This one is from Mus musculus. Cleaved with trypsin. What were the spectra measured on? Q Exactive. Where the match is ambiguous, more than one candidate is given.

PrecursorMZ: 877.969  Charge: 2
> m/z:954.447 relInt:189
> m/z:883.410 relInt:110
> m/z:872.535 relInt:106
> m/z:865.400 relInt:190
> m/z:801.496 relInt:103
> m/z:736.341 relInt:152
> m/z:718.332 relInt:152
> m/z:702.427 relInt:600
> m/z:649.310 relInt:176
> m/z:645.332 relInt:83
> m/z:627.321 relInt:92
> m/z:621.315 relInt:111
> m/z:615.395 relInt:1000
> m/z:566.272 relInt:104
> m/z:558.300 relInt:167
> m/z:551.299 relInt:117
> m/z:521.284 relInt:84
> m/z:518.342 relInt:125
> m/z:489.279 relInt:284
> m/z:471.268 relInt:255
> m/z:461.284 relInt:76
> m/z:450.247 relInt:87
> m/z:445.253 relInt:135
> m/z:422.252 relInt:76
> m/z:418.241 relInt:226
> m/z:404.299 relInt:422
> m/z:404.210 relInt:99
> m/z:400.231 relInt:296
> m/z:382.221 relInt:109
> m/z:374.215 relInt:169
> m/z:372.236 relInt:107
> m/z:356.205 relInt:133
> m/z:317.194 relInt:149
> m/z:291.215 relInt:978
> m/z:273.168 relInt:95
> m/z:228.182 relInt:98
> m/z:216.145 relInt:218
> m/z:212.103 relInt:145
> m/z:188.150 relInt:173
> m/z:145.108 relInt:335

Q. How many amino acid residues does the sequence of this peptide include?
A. 14 residues.

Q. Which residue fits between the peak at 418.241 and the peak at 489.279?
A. gap=71.038; residue=alanine (A); residue mass=71.037

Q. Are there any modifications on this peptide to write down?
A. Yes. Modification entry: an iTRAQ 4-plex tag on the N-terminus, carbamidomethylation on C5 and an iTRAQ 4-plex tag on K14.

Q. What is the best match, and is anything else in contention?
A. (itraq4)-ATTAC(cam)SFAVSPNLK(itraq4)
ID confidence: 99%
Close rivals: nothing close

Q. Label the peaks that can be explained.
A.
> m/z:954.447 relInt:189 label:b8+
> m/z:883.410 relInt:110 label:b7+
> m/z:872.535 relInt:106 label:y7+
> m/z:865.400 relInt:190 label:b7-H2O+
> m/z:801.496 relInt:103 label:y6+
> m/z:736.341 relInt:152 label:b6+
> m/z:718.332 relInt:152 label:b6-H2O+
> m/z:702.427 relInt:600 label:y5+
> m/z:649.310 relInt:176 label:b5+
> m/z:645.332 relInt:83 label:?
> m/z:627.321 relInt:92 label:?
> m/z:621.315 relInt:111 label:a5+
> m/z:615.395 relInt:1000 label:y4+
> m/z:566.272 relInt:104 label:?
> m/z:558.300 relInt:167 label:?
> m/z:551.299 relInt:117 label:?
> m/z:521.284 relInt:84 label:?
> m/z:518.342 relInt:125 label:y3+
> m/z:489.279 relInt:284 label:b4+
> m/z:471.268 relInt:255 label:b4-H2O+
> m/z:461.284 relInt:76 label:a4+
> m/z:450.247 relInt:87 label:?
> m/z:445.253 relInt:135 label:?
> m/z:422.252 relInt:76 label:?
> m/z:418.241 relInt:226 label:b3+
> m/z:404.299 relInt:422 label:y2+
> m/z:404.210 relInt:99 label:?
> m/z:400.231 relInt:296 label:b3-H2O+
> m/z:382.221 relInt:109 label:?
> m/z:374.215 relInt:169 label:?
> m/z:372.236 relInt:107 label:?
> m/z:356.205 relInt:133 label:?
> m/z:317.194 relInt:149 label:b2+
> m/z:291.215 relInt:978 label:y1+
> m/z:273.168 relInt:95 label:?
> m/z:228.182 relInt:98 label:?
> m/z:216.145 relInt:218 label:b1+
> m/z:212.103 relInt:145 label:internal PN
> m/z:188.150 relInt:173 label:a1+
> m/z:145.108 relInt:335 label:intact tag

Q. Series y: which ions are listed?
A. y1, y2, y3, y4, y5, y6 and y7.

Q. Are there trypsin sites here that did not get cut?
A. Zero missed sites.